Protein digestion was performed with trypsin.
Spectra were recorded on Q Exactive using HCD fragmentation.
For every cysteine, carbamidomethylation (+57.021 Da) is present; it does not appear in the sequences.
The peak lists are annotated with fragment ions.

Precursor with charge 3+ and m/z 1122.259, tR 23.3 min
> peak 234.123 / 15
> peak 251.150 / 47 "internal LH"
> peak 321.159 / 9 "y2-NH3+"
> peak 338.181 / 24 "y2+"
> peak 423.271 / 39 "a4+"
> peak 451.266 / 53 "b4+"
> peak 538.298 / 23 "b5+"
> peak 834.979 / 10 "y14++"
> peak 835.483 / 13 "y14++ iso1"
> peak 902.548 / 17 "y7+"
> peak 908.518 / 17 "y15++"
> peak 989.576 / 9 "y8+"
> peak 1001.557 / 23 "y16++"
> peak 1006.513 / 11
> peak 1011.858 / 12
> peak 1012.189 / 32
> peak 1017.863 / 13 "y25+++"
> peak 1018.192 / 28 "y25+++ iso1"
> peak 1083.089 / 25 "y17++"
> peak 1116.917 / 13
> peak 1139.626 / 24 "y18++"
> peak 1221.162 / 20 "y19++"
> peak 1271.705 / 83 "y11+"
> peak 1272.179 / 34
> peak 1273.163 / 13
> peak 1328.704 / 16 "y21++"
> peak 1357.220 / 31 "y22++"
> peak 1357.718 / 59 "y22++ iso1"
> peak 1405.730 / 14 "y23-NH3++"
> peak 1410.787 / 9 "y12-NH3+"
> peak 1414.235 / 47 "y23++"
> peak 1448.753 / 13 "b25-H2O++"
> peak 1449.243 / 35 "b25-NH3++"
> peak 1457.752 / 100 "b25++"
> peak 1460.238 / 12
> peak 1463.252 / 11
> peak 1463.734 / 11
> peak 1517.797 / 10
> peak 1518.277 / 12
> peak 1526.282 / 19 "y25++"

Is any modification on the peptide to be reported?
None to report.

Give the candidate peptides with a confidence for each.
SLLHSNGNTYLYWFLQRPGQSPQLLIYR
Confidence: 0.99
Other contenders: -